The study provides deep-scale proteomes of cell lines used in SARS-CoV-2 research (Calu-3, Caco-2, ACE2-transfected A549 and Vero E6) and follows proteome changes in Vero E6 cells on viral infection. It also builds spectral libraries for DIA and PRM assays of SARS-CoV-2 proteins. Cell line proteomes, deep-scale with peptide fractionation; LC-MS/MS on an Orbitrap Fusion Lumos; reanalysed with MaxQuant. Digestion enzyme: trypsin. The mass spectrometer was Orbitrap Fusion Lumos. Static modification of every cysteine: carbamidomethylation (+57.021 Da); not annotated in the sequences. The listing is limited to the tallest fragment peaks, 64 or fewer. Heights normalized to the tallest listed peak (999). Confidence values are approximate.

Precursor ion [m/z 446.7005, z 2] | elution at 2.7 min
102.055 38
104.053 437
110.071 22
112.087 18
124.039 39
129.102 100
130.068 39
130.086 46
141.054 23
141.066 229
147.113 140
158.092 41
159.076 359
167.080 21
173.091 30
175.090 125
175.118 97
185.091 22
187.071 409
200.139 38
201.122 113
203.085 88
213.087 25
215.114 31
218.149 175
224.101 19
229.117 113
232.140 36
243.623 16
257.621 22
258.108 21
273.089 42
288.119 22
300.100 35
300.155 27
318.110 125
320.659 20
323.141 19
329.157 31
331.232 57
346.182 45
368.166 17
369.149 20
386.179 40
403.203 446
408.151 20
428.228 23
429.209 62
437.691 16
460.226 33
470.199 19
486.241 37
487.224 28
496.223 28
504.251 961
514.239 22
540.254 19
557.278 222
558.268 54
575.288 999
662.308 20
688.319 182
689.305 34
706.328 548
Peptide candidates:
* GEMATGNGR 0.99
Molecular formula: C33H57N13O14S | Intensity explained: 76% | Backbone bonds with an ion: 7 of 8 | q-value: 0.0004 | Residues the ladder does not order: G1-E2
What each peak is: 575.288 = y6 | 504.251 = y5 | 706.328 = y7 | 403.203 = y4 | 104.053 = immonium M | 187.071 = b2 | 159.076 = a2 | 557.278 = y6-H2O | 688.319 = y7-H2O | 318.110 = b3 | 175.090 = MA-CO internal | 175.118 = y1 | 203.085 = MA internal | 346.182 = y3 | 158.092 = y1-NH3 | 386.179 = y4-NH3 | 102.055 = immonium E | 486.241 = y5-H2O | 232.140 = y2 | 300.100 = b3-H2O | 689.305 = y7-NH3 | 215.114 = y2-NH3 | 329.157 = y3-NH3 | 173.091 = AT internal | 487.224 = y5-NH3 | 112.087 = immonium R-NH3 | 243.623 = y5-H2O++ | 437.691 = p-H2O++